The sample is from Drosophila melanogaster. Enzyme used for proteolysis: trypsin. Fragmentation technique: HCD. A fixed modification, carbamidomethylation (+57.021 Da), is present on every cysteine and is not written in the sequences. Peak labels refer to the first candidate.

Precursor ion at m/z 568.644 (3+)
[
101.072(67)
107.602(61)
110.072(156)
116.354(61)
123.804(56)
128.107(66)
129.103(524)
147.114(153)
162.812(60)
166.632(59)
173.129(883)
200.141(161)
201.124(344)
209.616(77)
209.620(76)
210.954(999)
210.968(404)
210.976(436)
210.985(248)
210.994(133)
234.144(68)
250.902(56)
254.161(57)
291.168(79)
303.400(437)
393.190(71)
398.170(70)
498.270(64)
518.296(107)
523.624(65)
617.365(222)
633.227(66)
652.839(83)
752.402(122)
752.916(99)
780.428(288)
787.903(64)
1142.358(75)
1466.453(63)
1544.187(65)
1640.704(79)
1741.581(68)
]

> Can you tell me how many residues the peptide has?
It has 16 residues.

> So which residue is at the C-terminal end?
That is lysine (K).

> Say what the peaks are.
m/z 147.114: y1 +K
m/z 234.144: y2 +S
m/z 291.168: y3 +G
m/z 518.296: y5 +IN
m/z 617.365: y6 +V
m/z 780.428: y7 +Y
m/z 652.839: y12^2
m/z 752.402: y14^2 +AK
m/z 201.124: b2 +TV
m/z 129.103: y1-H2O
m/z 173.129: a2
m/z 110.072: immonium H

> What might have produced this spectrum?
TVAKKDGSHYVINGSK, confident, 99%

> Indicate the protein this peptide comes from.
Short/branched chain specific acyl-CoA dehydrogenase, mitochondrial (CG3902, Q95U46), residues 170 to 185 (not unique: other genes encoding it, 1).

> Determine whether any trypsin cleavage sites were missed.
Missed after K4 and K5; count 2.